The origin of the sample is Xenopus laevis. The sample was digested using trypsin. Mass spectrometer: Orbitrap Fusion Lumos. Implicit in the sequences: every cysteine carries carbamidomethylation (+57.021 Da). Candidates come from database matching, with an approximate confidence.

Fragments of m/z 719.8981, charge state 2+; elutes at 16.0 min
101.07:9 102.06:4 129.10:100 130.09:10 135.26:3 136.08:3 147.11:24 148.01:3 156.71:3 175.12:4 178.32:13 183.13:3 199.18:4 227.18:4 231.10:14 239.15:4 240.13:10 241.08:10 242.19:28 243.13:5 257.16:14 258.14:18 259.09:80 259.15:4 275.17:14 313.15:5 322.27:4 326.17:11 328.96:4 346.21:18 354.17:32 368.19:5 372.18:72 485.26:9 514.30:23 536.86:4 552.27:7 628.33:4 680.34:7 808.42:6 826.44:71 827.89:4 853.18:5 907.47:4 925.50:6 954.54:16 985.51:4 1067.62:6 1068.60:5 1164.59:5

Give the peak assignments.
129.10 is y1-H2O, 259.09 is b2, 372.18 is b3, 826.44 is y8, 354.17 is b3-H2O, 242.19 is int. LK, 147.11 is y1, 514.30 is y5, 346.21 is y3, 258.14 is y2-NH3, 954.54 is y9, 231.10 is a2, 275.17 is y2, 257.16 is y2-H2O, 130.09 is y1-NH3, 241.08 is b2-H2O, 240.13 is int. PAA, 485.26 is b4, 101.07 is imm. Q, 1067.62 is y10, 925.50 is b8, 243.13 is int. EL, 368.19 is int. PAAQ, 313.15 is int. PTN, 227.18 is int. LL, 628.33 is y6, 102.06 is a1, 199.18 is int. LL-CO

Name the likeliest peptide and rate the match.
EELLKPTNPAAQK (prob. 0.99)